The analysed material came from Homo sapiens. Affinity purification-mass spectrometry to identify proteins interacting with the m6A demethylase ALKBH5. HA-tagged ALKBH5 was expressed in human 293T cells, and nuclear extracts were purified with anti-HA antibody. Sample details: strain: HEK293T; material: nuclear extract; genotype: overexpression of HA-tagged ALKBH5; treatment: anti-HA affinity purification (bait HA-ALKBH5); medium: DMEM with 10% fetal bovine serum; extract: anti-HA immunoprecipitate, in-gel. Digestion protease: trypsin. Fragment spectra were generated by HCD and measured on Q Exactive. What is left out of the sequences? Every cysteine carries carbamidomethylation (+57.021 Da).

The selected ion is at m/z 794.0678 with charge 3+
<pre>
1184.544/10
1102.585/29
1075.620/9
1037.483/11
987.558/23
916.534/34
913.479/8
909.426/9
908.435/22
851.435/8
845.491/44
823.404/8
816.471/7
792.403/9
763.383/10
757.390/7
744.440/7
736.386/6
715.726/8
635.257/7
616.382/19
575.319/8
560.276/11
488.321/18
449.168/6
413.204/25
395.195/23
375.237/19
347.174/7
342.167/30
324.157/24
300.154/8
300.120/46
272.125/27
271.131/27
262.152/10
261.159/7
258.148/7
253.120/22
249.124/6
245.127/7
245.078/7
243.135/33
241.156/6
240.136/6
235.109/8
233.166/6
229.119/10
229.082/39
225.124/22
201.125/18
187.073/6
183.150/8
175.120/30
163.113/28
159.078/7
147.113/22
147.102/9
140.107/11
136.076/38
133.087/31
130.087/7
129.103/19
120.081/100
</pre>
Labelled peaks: [(175.12, "y1"), (262.15, "y2"), (375.24, "y3"), (488.32, "y4"), (616.38, "y5"), (744.44, "y6"), (845.49, "y7"), (916.53, "y8"), (987.56, "y9"), (1102.59, "y10"), (271.13, "b2"), (342.17, "b3"), (413.20, "b4"), (560.28, "b5"), (245.13, "y2-NH3"), (253.12, "b2-H2O"), (324.16, "b3-H2O"), (395.20, "b4-H2O"), (243.14, "a2"), (159.08, "int(DA-CO)"), (187.07, "int(DA)"), (201.13, "int(LS)"), (229.12, "int(DL)"), (347.17, "int(FAQ)"), (120.08, "immonium F")]
Call: [+42.0106]-EVAAFAQFGSDLDAATQQLLSR, 75%
Measured neutral mass: 2379.182 Da